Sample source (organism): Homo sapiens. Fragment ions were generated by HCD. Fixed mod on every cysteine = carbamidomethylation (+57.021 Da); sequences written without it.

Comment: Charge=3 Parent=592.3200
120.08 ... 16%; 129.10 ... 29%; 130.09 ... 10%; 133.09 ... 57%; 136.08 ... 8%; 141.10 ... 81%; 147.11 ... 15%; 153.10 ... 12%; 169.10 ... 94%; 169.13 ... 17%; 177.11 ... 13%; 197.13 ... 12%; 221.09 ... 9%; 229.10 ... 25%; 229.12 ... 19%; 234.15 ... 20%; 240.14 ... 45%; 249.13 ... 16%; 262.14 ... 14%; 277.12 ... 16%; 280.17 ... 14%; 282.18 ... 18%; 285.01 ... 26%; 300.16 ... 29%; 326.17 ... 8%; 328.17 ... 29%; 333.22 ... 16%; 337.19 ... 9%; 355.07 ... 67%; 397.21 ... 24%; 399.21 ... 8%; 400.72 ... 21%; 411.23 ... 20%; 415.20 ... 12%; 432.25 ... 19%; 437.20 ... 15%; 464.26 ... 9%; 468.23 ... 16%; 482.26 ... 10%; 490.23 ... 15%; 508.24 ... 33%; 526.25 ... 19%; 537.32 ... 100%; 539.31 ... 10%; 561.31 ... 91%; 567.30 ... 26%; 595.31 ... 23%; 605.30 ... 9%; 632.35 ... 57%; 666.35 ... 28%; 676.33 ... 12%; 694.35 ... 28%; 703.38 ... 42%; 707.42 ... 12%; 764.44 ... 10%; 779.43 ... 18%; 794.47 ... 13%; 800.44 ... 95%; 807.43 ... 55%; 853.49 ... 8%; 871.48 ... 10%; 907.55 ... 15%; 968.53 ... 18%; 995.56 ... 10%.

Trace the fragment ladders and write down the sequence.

For the precursor at m/z 592.3200 in charge state 3+, the neutral mass is 1773.938 Da.

y series (read from the C-terminus; start 19.018, water plus a proton):
y1 147.11: +128.09 = K
y2 234.15: +87.04 = S
y3 333.22: +99.07 = V
y4 464.26: +131.04 = M
y5 561.31: +97.05 = P
y6 632.35: +71.04 = A
y7 703.38: +71.03 = A
y8 800.44: +97.06 = P
y9 871.48: +71.04 = A
y10 968.53: +97.05 = P
Mass difference, last y ion to MH+: 806.42 = a stretch that the mass alone does not identify

Stepping through the b ions from the N-terminus, beginning from a proton (1.007):
b? 326.17: +325.16 = a stretch that the mass alone does not identify
b? 526.25: +200.08 = tentatively A + E, order unknown
b? 694.35: +168.10 = tentatively A + P, order unknown
b? 807.43: +113.08 = L/I

What the steps support is <325.16><200.08><168.10>LPAPAAPMVSK; they leave the rest open. L = Leu or Ile.

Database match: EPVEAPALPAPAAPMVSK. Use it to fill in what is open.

325.16 Da is EPV, whose residues add up to 325.164.
200.08 Da is EA, whose residues add up to 200.080.
168.10 Da is PA, whose residues add up to 168.090.
Total: 1773.934 Da calculated, 1773.938 Da from the precursor.

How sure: very high
Matched peaks: 147.11 [y1], 234.15 [y2], 333.22 [y3], 464.26 [y4], 561.31 [y5], 632.35 [y6], 703.38 [y7], 800.44 [y8], 400.72 [y8²⁺], 871.48 [y9], 968.53 [y10], 326.17 [b3], 526.25 [b5], 694.35 [b7], 807.43 [b8], 129.10 [y1-H2O], 130.09 [y1-NH3], 437.20 [b4-H2O], 508.24 [b5-H2O], 676.33 [b7-H2O], 666.35 [a7], 779.43 [a8], 240.14 [int(APA)], 282.18 [int(PAL)], 300.16 [int(VEA)], 328.17 [int(PMV)], 337.19 [int(PAPA)], 397.21 [int(PVEA)], 399.21 [int(APMV)], 415.20 [int(PMVS)], 468.23 [int(PAAPM)], 567.30 [int(PAAPMV)]